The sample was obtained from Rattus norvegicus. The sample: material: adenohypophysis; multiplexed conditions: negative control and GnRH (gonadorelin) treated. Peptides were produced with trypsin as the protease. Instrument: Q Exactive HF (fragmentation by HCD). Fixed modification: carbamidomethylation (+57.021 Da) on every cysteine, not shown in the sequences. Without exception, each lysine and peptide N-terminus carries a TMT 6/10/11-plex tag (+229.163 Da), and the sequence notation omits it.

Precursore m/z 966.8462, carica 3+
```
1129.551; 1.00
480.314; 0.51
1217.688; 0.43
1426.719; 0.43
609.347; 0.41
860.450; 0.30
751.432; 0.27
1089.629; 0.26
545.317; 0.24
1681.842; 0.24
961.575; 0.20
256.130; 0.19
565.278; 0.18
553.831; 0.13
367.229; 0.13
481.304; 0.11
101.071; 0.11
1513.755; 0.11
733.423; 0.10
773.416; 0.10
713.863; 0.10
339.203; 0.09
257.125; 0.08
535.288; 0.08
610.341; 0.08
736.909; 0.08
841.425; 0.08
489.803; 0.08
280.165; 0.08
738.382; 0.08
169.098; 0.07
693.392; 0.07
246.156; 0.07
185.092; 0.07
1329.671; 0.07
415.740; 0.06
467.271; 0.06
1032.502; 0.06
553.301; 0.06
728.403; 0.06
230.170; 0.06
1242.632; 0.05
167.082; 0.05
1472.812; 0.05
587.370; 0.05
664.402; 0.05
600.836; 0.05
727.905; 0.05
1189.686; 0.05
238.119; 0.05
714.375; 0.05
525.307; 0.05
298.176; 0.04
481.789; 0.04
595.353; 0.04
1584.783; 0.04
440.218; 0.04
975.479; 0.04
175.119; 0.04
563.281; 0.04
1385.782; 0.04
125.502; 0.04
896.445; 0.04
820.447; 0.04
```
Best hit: HIPSSPLQQPASPSLPGDSPLSTEAR - very strong, 99%
Error: +2.8 ppm
Share of listed intensity explained: 88%
Source protein: Supervillin (Svil, A0A8I6GFU3)
Residues: 316-341
Taxon: Rattus norvegicus
Stretches of unproven order: P3-S4, P6-L7, P20-L21, S22-E24
Fragment assignments:
101.071	imm. Q
167.082	internal PS-H2O
169.098	internal PA
175.119	y1
185.092	internal PS
230.170	intact tag
238.119	internal PAS-H2O
246.156	y2
256.130	internal PAS
257.125	internal QQ
280.165	internal IPS-H2O
298.176	internal IPS
339.203	internal PLQ
367.229	b1
415.740	b6-H2O^2+
440.218	internal PASPS
480.314	b2
545.317	b8^2+
553.301	internal PASPSL
563.281	y5
565.278	y11^2+
600.836	b9-NH3^2+
609.347	b9^2+
664.402	b4
693.392	b11^2+
713.863	y14^2+
727.905	b12-H2O^2+
728.403	b12-H2O^2+ iso1
733.423	b5-H2O
736.909	b12^2+
751.432	b5
773.416	y7
841.425	y17^2+
860.450	y8
896.445	y18-H2O^2+
961.575	b7
975.479	y9
1032.502	y10
1089.629	b8
1129.551	y11
1189.686	a9
1217.688	b9
1242.632	y12
1329.671	y13
1385.782	b11
1426.719	y14
1472.812	b12
1513.755	y15
1584.783	y16
1681.842	y17